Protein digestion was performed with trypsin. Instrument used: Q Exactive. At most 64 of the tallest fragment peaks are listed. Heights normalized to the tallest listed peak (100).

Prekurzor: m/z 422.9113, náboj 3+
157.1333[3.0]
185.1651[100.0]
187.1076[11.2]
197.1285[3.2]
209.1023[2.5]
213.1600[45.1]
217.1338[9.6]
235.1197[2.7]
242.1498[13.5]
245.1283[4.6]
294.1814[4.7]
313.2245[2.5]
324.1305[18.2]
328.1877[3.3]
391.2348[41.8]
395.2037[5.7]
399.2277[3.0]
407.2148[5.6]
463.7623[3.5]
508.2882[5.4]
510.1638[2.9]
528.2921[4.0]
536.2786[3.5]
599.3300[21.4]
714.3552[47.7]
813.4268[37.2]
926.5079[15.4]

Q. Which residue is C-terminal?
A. Lysine (K).

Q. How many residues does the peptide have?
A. Residue count: 12.

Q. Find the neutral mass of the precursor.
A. 1265.712 Da. Working: subtract the proton mass 1.00728 from the m/z, then multiply by 3.

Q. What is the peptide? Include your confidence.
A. {"GAIVLVDAHPFK": "99%"}

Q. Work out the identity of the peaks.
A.
185.17,int. IV-CO
714.36,y6
213.16,int. IV
391.23,y3
813.43,y7
599.33,y5
324.13,int. DAH
926.51,y8
242.15,b3
217.13,int. PF-CO
407.21,y7²⁺
294.18,y2
245.13,int. PF
528.29,y4
463.76,y8²⁺
328.19,int. LVD
235.12,int. HP
209.10,int. AH

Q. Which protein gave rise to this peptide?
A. 40S ribosomal protein S8 (RS8, B8CB96, Thalassiosira pseudonana), residues 99 to 110.

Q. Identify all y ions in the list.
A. y2, y3, y4, y5, y6, y7 and y8.

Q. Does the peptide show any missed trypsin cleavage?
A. Zero.